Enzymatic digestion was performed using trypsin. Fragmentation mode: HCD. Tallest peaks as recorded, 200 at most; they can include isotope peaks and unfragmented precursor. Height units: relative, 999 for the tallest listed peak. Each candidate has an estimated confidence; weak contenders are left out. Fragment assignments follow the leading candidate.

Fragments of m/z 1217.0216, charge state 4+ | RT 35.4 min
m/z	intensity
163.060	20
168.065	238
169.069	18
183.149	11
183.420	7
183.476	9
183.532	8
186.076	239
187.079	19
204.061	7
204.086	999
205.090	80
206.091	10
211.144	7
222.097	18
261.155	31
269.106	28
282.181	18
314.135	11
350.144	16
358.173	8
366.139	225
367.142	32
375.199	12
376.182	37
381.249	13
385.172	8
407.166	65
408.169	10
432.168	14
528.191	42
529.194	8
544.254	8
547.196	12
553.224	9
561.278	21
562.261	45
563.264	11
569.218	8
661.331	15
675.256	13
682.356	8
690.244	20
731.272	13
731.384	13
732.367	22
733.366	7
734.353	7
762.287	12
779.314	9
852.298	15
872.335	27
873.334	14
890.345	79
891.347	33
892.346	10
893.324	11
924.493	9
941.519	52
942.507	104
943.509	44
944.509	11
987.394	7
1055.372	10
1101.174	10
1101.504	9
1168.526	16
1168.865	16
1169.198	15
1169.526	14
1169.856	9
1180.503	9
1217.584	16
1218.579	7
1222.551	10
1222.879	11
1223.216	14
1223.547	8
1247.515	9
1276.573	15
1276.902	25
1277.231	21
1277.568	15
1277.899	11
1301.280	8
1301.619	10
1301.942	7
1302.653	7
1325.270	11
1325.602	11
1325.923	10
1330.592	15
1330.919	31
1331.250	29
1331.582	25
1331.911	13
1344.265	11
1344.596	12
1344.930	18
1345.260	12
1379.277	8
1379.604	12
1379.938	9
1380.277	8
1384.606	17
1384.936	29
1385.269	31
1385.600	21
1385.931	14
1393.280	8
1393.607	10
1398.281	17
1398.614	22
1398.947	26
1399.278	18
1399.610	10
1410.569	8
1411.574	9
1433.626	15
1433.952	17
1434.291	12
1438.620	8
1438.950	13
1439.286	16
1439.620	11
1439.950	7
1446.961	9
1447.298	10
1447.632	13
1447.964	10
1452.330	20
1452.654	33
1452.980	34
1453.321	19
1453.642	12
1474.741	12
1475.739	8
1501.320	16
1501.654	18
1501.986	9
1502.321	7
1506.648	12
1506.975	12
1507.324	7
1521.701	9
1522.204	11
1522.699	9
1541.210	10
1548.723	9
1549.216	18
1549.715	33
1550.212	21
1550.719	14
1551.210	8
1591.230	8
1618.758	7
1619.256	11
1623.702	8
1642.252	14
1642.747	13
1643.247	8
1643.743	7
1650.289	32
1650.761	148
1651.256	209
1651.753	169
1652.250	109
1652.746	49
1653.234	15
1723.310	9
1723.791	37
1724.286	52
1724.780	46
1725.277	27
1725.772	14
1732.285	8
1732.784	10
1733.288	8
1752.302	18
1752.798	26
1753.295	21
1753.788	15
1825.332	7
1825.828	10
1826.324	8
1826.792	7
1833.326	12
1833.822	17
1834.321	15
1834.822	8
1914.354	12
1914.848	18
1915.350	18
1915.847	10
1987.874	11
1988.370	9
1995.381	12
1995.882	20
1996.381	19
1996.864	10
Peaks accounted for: none
Potential peptides: none found
Neutral mass: 4864.057 Da